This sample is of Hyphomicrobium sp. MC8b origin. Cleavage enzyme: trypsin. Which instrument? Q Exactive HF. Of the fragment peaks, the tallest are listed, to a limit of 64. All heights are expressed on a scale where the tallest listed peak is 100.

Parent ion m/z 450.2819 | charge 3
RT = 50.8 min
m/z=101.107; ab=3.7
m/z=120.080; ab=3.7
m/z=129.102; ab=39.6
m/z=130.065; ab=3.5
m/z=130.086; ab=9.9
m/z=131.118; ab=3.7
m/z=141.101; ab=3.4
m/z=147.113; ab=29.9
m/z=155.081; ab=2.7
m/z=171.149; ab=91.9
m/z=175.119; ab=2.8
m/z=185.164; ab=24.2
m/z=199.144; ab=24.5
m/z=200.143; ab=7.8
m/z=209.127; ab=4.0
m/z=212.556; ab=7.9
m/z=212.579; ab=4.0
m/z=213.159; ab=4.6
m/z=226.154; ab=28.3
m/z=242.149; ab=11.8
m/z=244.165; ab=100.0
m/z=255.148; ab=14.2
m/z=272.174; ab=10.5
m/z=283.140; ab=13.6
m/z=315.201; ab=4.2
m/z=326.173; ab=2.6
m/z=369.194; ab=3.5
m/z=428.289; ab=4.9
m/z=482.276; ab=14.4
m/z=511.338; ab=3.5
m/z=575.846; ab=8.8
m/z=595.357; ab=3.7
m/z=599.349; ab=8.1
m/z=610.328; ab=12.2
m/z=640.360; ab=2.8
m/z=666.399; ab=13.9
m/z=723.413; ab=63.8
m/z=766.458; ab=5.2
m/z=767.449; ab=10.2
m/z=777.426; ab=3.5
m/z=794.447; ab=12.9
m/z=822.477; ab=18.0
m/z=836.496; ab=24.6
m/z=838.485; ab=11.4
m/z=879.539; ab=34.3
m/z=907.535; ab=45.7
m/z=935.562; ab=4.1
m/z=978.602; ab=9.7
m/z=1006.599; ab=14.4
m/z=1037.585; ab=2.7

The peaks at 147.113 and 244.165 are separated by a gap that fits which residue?
Between the peaks lies a gap of 97.052, matching proline (P), for which the residue mass is 97.053.

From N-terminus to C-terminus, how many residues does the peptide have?
The peptide has 12 residues.

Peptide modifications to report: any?
Negative.

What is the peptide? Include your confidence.
VVIQLRPDLAPK
Confidence: 0.99
Other contenders: none in contention

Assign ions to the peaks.
ion	m/z
y1	147.113
y2	244.165
y3	315.201
y4	428.289
y6	640.360
y10++	575.846
b2	199.144
y1-H2O	129.102
y1-NH3	130.086
y2-H2O	226.154
a2	171.149
int. PDL	326.173
int. IQLR	511.338
Imm-K	101.107